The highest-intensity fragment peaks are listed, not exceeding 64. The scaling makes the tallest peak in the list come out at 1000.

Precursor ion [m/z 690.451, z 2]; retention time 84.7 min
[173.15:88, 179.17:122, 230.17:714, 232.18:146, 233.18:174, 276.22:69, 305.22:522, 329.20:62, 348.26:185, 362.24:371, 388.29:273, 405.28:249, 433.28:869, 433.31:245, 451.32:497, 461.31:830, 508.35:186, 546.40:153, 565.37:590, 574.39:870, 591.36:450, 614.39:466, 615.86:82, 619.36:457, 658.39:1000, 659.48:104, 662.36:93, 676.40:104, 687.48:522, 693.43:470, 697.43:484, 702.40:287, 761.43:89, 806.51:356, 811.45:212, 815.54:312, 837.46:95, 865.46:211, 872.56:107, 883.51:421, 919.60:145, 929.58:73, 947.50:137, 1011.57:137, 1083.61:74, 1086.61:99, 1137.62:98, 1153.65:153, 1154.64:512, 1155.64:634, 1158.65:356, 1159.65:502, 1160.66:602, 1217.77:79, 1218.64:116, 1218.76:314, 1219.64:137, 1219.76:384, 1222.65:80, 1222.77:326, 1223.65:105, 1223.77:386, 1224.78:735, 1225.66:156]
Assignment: [TMTpro]-GVIIQGGK[TMTpro] - very strong
Monoisotopic mass: 1378.8793 Da; Backbone bonds with an ion: 7 of 7; Source protein: Neuropilin-1 (Nrp1, P97333); Protein positions: 497-504; Neutral mass: 1378.887 Da
Matched peaks:
| m/z | ion |
|---|---|
| 451.32 | y1 |
| 508.35 | y2 |
| 565.37 | y3 |
| 693.43 | y4 |
| 806.51 | y5 |
| 919.60 | y6 |
| 362.24 | b1 |
| 461.31 | b2 |
| 574.39 | b3 |
| 687.48 | b4 |
| 815.54 | b5 |
| 872.56 | b6 |
| 929.58 | b7 |
| 676.40 | y4-NH3 |
| 433.31 | a2 |
| 546.40 | a3 |
| 659.48 | a4 |
| 305.22 | whole tag |

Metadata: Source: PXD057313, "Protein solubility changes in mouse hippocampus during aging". Sample: Mus musculus. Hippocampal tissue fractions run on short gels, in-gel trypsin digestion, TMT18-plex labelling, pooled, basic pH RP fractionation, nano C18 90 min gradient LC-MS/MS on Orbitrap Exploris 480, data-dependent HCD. Sample conditions: run type: fraction series; material: hippocampus; fraction: 12. Peptides were produced with trypsin as the protease. Instrument: Orbitrap Exploris 480 (fragmentation by HCD).